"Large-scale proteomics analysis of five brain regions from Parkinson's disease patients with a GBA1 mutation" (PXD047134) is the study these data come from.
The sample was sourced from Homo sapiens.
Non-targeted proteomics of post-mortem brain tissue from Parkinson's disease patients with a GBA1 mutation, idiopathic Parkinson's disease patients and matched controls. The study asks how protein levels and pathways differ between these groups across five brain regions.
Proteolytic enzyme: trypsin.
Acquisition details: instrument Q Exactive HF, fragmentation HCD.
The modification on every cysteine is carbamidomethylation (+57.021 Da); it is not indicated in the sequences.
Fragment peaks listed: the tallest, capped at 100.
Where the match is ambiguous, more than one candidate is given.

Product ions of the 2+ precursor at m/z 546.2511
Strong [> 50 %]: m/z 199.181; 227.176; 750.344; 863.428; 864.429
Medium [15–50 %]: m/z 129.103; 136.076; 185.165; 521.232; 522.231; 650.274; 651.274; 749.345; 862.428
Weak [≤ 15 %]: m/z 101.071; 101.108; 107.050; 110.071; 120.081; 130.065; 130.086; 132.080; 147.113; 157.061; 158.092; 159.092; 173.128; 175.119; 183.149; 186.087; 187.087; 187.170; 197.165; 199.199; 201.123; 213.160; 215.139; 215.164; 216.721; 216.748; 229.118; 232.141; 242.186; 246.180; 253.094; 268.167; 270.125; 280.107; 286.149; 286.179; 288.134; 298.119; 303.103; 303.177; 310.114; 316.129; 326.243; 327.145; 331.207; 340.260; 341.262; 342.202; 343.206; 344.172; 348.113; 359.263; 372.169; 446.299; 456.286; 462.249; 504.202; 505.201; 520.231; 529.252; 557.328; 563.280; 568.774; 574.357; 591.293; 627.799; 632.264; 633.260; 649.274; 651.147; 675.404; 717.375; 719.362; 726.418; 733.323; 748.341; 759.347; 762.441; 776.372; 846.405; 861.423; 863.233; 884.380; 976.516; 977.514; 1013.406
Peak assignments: 175.119 is y1; 232.141 is y2; 331.207 is y3; 462.249 is y4; 591.293 is y5; 776.372 is y7; 316.129 is b2; 158.092 is y1-NH3; 759.347 is y7-NH3; 298.119 is b2-H2O; 288.134 is a2; 101.071 is Q immonium; 159.092 is W immonium
Assignment: EWGQEMVGR
Probability: 0.90
Monoisotopic mass: 1090.4866 Da
Mass error: +1.0 ppm
Share of listed intensity explained: 8%
Bonds covered: 6 of 8